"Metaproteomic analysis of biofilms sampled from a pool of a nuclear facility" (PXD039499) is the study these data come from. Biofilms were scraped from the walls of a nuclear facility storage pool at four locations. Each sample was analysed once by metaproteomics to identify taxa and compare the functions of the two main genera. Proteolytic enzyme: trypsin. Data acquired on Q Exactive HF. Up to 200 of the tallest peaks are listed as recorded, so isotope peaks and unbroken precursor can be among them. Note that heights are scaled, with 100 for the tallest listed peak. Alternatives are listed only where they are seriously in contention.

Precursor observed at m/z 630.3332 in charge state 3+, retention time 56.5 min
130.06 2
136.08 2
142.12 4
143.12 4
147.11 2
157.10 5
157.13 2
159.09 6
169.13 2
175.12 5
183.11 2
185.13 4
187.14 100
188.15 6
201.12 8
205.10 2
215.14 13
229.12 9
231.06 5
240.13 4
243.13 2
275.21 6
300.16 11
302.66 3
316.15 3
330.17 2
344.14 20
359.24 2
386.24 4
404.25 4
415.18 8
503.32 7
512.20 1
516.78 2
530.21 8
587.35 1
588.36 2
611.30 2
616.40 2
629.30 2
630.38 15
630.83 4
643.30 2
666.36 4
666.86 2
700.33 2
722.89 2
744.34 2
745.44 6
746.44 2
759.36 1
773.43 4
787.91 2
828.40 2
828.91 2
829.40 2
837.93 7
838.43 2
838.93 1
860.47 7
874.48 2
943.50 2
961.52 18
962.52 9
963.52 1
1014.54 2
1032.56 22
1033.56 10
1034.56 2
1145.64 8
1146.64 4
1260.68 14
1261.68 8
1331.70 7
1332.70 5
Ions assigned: 187.14 a2, 1032.56 y9, 344.14 LDD internal, 961.52 y8, 1260.68 y11, 215.14 b2, 300.16 DLA internal, 1033.56 y9 isotope, 229.12 LD internal, 962.52 y8 isotope, 1145.64 y10, 201.12 LD-CO internal, 415.18 DDLA internal, 1261.68 y11 isotope, 503.32 y4, 1331.70 y12, 860.47 y7, 837.93 y15++, 275.21 y2, 745.44 y6, 188.15 a2 isotope, 231.06 DD internal, 1332.70 y12 isotope, 666.36 y12++, 404.25 y3, 1146.64 y10 isotope, 185.13 LA internal, 386.24 y3-H2O, 157.13 LA-CO internal, 147.11 y1, 838.43 y15++ isotope, 666.86 y12++ isotope, 330.17 b3, 744.34 b7, 722.89 y13++, 616.40 y5, 1034.56 y9 2nd isotope, 243.13 EL internal, 611.30 b6-H2O, 1014.54 y9-H2O, 746.44 y6 isotope, 516.78 y9++, 838.93 y15++ 2nd isotope, 963.52 y8 2nd isotope
Candidate: TLDDLADLATDELVEKK
Assignment confidence: 99%
Molecular formula: C81H137N19O32
Calculated monoisotopic mass: 1887.9677 Da
Backbone bonds with an ion: 15 of 16
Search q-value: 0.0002
Measured neutral mass: 1887.978 Da
Order not fixed by the main ion series: T1-L2